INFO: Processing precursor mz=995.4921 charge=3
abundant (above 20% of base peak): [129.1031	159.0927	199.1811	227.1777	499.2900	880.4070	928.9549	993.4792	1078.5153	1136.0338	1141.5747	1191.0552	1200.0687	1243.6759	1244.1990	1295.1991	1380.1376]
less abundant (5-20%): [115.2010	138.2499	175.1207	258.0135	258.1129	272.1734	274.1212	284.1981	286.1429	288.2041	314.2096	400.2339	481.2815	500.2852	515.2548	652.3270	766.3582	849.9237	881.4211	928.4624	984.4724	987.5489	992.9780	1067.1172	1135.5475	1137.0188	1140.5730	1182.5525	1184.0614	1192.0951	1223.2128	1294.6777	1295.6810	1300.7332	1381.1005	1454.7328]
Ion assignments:
175.1207: y1
272.1734: y2
400.2339: y3
515.2548: y4
652.3270: y5
766.3582: y6
880.4070: y7
993.4792: y8
1140.5730: y9
1454.7328: y12
928.4624: y16++
992.9780: y17++
1135.5475: y20++
227.1777: b2
314.2096: b3
984.4724: y17-NH3++
1191.0552: y21-NH3++
199.1811: a2
286.1429: DGL internal
159.0927: immonium W
1141.5747: y9 isotope
Peptide candidates:
#1 IISSWQDGLEGTGWNSLFLNNHDQPR (very high)
PTMs: none
Chemical formula: C132H194N38O42
Calculated monoisotopic mass: 2983.4213 Da
Precursor error: +11.1 ppm
Intensity explained: 38%
Bond coverage: 15 of 25
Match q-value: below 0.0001
Protein's organism: Acididesulfobacillus acetoxydans
Measured neutral mass: 2983.454 Da
Order taken from the database: S4-Q6, D7-L9, G11-W14, N15-L17

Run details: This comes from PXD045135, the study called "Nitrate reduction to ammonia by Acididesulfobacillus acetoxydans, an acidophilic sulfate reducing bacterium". Organism of origin: Acididesulfobacillus acetoxydans. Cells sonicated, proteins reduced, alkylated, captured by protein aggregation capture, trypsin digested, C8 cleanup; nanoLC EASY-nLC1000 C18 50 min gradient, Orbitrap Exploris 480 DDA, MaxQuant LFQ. Recorded for this sample: strain: DSM 29876; material: cells; medium: anoxic basal medium with glycerol and yeast extract; time: mid-exponential phase; treatment: nitrate as electron acceptor (20 mM nitrate). The digestion used trypsin. Instrument and fragmentation method: Orbitrap Exploris 480, HCD.